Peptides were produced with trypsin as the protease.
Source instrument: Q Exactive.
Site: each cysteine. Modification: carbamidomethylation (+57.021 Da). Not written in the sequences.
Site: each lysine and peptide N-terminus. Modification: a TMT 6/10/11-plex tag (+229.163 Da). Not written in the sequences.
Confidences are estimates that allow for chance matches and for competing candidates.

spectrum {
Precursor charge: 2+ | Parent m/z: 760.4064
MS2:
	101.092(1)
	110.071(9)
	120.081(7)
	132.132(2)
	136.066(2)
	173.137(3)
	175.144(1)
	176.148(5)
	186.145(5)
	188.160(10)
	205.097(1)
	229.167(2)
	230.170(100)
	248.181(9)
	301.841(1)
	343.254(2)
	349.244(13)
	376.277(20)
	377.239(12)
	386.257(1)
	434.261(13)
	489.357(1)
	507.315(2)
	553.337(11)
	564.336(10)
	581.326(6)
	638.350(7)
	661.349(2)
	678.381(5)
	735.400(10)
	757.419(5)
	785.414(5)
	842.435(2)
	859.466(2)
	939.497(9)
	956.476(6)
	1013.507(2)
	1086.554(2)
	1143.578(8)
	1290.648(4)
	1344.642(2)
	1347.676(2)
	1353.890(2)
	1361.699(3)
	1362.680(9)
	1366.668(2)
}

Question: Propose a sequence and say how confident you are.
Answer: FGFGFGNGMK (confident)

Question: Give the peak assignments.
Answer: [(376.28, "y1+ +K"), (507.32, "y2+ +M"), (564.34, "y3+ +G"), (678.38, "y4+ +N"), (735.40, "y5+ +G"), (939.50, "y7+ +GF"), (1086.55, "y8+ +F"), (1143.58, "y9+ +G"), (377.24, "b1+ +F"), (434.26, "b2+ +G"), (581.33, "b3+ +F"), (638.35, "b4+ +G"), (785.41, "b5+ +F"), (842.44, "b6+ +G"), (956.48, "b7+ +N"), (1013.51, "b8+ +G"), (661.35, "y4-NH3+"), (349.24, "a1+"), (553.34, "a3+"), (757.42, "a5+"), (205.10, "int. GF"), (120.08, "imm. F"), (230.17, "cleaved tag")]

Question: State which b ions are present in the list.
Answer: b1, b2, b3, b4, b5, b6, b7 and b8.